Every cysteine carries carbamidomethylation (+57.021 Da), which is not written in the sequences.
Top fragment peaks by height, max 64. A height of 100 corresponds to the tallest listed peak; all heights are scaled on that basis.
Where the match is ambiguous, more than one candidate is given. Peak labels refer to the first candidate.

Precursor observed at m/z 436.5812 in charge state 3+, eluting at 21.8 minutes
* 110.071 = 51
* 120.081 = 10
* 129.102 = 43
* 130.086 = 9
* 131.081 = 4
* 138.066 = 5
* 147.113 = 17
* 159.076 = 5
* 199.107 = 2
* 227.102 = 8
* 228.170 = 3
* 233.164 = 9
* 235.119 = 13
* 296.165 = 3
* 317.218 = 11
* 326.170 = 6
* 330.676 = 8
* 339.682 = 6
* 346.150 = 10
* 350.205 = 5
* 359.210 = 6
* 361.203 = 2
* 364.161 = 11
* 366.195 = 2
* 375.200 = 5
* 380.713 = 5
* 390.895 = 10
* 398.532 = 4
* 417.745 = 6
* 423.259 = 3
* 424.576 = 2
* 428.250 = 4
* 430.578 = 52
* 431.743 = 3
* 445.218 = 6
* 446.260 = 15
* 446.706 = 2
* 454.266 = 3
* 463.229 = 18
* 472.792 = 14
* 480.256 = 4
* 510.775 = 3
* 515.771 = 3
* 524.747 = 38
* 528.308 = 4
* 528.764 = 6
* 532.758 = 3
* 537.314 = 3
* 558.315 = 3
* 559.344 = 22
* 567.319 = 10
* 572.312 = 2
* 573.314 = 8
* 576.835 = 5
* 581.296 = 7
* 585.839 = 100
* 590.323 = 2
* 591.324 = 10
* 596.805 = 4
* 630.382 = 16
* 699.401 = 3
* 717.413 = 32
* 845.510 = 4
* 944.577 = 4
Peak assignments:
ion	m/z
imm(H)	110.071
y1-H2O	129.102
y1-NH3	130.086
int(SA-CO)	131.081
y1	147.113
int(SA)	159.076
int(PE-CO)	199.107
int(PE)	227.102
int(VK)	228.170
b2	235.119
b5^2	296.165
y3	317.218
int(PEV)	326.170
b6-H2O^2	330.676
b6^2	339.682
b3-H2O	346.150
y7-H2O^2	350.205
y7^2	359.210
b3	364.161
b7-H2O^2	366.195
b7^2	375.200
y11^3	390.895
y8^2	423.259
y4-H2O	428.250
precursor-H2O^3	430.578
b8^2	431.743
b4-H2O	445.218
y4	446.260
int(PEVK)	454.266
b4	463.229
y9^2	472.792
b10-H2O^2	515.771
y10-H2O^2	528.308
y10^2	537.314
y5	559.344
b11-H2O^2	572.312
b5-H2O	573.314
y11-H2O^2	576.835
y11^2	585.839
b5	591.324
y6	630.382
y7-H2O	699.401
y7	717.413
y8	845.510
y9	944.577
Putative peptide: HPEVKSAIEGIK [0.99]
Modified residues: none | Measured neutral mass: 1306.722 Da

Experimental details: The sample: run type: standard. Fragmentation by HCD. The peptides are synthetic standards.